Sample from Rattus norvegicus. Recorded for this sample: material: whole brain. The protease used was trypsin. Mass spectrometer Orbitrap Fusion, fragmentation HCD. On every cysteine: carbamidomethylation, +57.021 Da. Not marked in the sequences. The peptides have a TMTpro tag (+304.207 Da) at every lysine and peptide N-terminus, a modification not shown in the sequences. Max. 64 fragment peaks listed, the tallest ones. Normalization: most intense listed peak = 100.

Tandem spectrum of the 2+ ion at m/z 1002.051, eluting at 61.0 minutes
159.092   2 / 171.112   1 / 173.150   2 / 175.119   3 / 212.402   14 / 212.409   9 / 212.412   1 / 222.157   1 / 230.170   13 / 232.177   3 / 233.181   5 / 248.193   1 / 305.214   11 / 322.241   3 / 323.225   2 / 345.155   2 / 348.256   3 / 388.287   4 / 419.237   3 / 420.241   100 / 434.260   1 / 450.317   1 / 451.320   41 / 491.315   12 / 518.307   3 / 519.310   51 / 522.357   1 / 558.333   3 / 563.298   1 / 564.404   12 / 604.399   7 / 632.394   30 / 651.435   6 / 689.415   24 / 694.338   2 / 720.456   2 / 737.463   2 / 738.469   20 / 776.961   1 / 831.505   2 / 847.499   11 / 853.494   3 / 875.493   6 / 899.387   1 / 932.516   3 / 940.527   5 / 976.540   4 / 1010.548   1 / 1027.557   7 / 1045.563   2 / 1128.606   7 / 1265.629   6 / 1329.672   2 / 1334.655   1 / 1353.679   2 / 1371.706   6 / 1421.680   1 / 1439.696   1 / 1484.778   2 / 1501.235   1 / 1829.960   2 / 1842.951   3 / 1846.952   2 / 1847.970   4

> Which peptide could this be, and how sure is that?
- DVIGWTSSDSSLK - 99%

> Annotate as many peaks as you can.
ion	m/z
Imm-W	159.09
internal IG	171.11
tag ion	305.21
internal GWT	345.16
b1	420.24
y1	451.32
a2	491.32
b2	519.31
y2	564.40
a3	604.40
b3	632.39
y3	651.44
b4	689.42
y4-H2O	720.46
y4	738.47
a5	847.50
y5	853.49
b5	875.49
y6	940.53
b6	976.54
y7	1027.56
b7-H2O	1045.56
y8	1128.61
b9	1265.63
b10-H2O	1334.66
y10	1371.71
b11-H2O	1421.68
b11	1439.70
y11	1484.78